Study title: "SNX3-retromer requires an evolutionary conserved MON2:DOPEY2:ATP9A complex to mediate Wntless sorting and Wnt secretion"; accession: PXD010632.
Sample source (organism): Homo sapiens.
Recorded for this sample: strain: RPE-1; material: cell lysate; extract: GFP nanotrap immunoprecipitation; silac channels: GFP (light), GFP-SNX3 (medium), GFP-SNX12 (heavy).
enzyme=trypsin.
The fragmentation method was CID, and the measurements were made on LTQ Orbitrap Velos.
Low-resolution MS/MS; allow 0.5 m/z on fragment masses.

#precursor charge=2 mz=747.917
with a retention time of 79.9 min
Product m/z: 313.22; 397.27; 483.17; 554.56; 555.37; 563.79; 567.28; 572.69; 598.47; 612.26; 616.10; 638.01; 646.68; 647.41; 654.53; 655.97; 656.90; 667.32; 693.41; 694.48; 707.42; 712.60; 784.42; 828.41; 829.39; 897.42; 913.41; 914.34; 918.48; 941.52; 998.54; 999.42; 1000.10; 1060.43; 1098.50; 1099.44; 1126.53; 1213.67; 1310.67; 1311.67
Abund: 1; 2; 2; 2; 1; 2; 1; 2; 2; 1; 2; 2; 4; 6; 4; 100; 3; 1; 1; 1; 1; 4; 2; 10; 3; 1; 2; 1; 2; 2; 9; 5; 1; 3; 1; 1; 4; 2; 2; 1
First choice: ALPSQGLSSSAVLEK(+8)
Confidence: 0.99
Mods: a heavy SILAC label on K15 | Monoisotopic mass: 1493.8181 Da | Bond coverage: 8 of 14 | From protein: Sphingosine-1-phosphate lyase 1 (SGPL1, O95470) | Taxon: Homo sapiens | Observed mass: 1493.819 Da
Peak labels: 397.27 = y3; 563.79 = y11(2+); 598.47 = y12-H2O(2+); 654.53 = y6; 655.97 = y13(2+); 667.32 = b7; 712.60 = y14(2+); 828.41 = y8; 829.39 = y8 M+1; 941.52 = y9; 998.54 = y10; 1126.53 = y11; 1310.67 = y13; 1311.67 = y13 M+1